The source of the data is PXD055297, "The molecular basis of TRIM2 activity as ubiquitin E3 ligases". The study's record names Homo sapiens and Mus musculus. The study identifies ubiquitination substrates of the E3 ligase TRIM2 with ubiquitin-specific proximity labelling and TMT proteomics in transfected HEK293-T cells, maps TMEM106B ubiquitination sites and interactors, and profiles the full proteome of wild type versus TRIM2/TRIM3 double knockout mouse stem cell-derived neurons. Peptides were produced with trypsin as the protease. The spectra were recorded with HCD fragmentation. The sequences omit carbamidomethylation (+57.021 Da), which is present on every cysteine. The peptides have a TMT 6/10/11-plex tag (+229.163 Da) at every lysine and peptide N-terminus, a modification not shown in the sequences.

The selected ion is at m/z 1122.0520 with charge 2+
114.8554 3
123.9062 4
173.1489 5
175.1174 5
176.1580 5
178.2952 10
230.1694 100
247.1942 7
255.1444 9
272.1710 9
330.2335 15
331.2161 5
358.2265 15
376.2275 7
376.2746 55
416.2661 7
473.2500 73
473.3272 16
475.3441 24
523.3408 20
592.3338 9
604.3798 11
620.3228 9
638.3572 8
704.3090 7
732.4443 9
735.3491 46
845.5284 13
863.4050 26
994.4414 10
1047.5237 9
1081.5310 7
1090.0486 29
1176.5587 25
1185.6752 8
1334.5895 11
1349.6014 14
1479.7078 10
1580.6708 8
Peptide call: QDFDQMM(ox)QEIQEVK [medium, 80%]; or QDFDQM(ox)MQEIQEVK [very low, 5%]
Same sequence; the site is what is uncertain.
Source protein: Proton-coupled zinc antiporter SLC30A9, mitochondrial (Slc30a9, Q5IRJ6)
Taxon: Mus musculus
Observed mass: 2242.089 Da
Fragment annotation for the leading candidate:
- 230.1694: whole tag
- 473.2500: b2
- 376.2746: y1
- 735.3491: b4
- 1090.0486: precursor-CH4SO^2
- 863.4050: b5
- 475.3441: y2
- 330.2335: a1
- 358.2265: b1
- 845.5284: y5
- 604.3798: y3
- 1334.5895: b9-CH4SO
- 994.4414: b6
- 620.3228: b3
- 732.4443: y4
- 592.3338: a3